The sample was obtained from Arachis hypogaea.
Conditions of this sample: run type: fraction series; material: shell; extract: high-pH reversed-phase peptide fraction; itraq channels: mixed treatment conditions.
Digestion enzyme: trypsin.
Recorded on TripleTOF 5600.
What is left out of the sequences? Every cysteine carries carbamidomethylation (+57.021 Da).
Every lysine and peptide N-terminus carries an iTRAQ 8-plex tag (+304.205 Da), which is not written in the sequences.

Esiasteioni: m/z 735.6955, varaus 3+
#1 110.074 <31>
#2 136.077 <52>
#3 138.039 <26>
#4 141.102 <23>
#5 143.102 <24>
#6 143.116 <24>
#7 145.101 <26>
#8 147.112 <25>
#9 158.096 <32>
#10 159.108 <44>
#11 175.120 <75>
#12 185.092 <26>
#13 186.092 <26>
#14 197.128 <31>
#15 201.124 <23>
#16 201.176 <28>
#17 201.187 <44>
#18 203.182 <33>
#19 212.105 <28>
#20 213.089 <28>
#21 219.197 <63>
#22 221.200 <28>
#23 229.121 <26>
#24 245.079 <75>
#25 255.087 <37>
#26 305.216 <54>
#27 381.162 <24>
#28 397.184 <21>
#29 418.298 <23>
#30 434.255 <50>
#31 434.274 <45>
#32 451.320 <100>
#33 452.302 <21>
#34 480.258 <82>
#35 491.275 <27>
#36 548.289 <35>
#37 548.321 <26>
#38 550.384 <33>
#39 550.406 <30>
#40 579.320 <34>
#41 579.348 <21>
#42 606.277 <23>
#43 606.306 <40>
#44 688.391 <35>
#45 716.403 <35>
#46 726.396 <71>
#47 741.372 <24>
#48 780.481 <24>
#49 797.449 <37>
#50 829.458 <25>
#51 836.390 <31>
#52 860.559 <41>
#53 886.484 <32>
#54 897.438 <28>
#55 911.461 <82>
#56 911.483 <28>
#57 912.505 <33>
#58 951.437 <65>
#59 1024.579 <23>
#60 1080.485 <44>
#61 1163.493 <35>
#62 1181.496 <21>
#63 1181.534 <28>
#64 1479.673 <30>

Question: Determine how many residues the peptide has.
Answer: Length: 17 residues.

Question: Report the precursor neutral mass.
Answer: Neutral mass = 3 × (m/z − 1.00728) = 2204.065 Da.

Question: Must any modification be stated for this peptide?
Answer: No, nothing to report.

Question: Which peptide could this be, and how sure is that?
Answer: EGDETDETLNAFVFTGR
Confidence: almost certain
Other contenders: none found

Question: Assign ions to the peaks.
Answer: 175.120 (y1), 480.258 (y4), 579.320 (y5), 726.396 (y6), 911.483 (y8), 434.255 (b1), 491.275 (b2), 606.306 (b3), 836.390 (b5), 951.437 (b6), 1080.485 (b7), 1181.496 (b8), 1479.673 (b11), 1163.493 (b8-H2O), 305.216 (tag ion)